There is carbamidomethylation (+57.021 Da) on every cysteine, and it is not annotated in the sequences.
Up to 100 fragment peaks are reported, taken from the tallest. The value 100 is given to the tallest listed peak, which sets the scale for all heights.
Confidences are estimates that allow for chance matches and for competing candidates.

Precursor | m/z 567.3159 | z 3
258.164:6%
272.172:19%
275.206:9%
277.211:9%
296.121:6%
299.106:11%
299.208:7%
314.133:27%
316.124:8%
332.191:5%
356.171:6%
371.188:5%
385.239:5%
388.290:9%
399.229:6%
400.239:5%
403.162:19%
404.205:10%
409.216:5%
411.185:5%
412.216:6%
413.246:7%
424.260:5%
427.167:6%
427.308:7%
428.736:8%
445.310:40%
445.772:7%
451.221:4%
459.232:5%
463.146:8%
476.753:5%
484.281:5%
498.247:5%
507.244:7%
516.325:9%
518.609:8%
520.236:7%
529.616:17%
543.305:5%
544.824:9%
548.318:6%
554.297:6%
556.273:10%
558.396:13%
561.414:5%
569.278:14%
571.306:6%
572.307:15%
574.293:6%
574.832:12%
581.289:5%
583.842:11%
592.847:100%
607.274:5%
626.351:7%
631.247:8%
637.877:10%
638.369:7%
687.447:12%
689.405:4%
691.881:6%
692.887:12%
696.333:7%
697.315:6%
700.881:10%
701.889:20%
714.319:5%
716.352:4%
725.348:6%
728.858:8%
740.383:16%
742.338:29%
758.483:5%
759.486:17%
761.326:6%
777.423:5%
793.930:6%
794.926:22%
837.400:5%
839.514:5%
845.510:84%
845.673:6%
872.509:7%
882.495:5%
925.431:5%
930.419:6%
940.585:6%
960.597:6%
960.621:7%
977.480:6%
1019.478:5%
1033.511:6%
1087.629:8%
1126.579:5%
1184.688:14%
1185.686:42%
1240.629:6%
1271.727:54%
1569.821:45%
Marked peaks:
  275.206 y2 +KK
  388.290 y3 +L
  445.310 y4 +G
  558.396 y5 +L
  687.447 y6 +E
  758.483 y7 +A
  845.510 y8 +S
  1087.629 y10 +EL
  1184.688 y11 +P
  592.847 y11(2+)
  1271.727 y12 +S
  700.881 y13(2+) +E
  793.930 y14(2+) +W
  529.616 y14(3+)
  742.338 b6
  777.423 b14(2+)
  940.585 y9-H2O
  583.842 y11-H2O(2+)
  691.881 y13-H2O(2+)
  1569.821 y14-NH3
  837.400 b7-H2O
  272.172 a2
  299.208 int GLK
  314.133 int ESP
  403.162 int WES
Matches:
1. IWESPELSAELGLKK (very high, 99%)
Error: +3.9 ppm | Intensity explained: 49% | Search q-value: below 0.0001 | Observed mass: 1698.926 Da | Order taken from the database: none

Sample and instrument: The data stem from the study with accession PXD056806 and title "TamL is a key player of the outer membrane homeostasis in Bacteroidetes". organism=Flavobacterium johnsoniae. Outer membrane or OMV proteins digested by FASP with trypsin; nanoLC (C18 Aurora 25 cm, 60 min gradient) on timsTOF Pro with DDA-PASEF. Digested with trypsin. For these measurements the instrument was timsTOF Pro.